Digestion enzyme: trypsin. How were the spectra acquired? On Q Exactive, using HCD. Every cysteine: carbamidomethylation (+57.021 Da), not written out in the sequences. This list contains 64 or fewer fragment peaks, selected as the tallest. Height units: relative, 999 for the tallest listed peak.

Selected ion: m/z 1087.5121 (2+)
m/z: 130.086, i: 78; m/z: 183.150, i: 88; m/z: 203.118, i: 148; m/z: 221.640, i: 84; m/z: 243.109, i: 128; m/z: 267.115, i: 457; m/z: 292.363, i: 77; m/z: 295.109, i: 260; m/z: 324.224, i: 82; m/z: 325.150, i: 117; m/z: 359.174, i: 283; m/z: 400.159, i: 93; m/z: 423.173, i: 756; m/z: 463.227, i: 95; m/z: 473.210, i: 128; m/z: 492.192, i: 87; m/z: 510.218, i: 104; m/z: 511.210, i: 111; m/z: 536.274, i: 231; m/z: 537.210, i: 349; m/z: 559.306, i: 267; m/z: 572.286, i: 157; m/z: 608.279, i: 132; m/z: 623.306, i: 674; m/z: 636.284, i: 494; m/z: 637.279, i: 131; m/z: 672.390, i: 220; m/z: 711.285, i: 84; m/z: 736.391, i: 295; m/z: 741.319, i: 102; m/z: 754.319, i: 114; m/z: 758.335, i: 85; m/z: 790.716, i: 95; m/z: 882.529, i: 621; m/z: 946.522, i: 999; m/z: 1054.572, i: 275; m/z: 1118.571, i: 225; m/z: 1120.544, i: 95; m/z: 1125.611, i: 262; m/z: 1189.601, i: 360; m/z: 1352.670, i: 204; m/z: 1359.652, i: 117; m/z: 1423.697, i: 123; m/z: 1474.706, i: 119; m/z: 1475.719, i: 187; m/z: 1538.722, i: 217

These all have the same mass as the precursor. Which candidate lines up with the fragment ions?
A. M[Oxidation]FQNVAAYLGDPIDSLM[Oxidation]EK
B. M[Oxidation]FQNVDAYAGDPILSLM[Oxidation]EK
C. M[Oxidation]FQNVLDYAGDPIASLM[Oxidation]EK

Candidate B. Compare the matched b and y ions: 7 for A, 13 for B and 7 for C.

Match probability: 0.99
Peak assignments:
y4: 536.274
y5: 623.306
y6: 736.391
y8: 946.522
y10: 1118.571
y11: 1189.601
y12: 1352.670
y13: 1423.697
y14: 1538.722
b2: 295.109
b3: 423.173
b4: 537.210
b5: 636.284
y1-NH3: 130.086
y5-CH4SO: 559.306
y6-CH4SO: 672.390
y8-CH4SO: 882.529
y10-CH4SO: 1054.572
y11-CH4SO: 1125.611
b4-CH4SO: 473.210
a2: 267.115
a5: 608.279
internal-QN: 243.109
internal-PIL: 324.224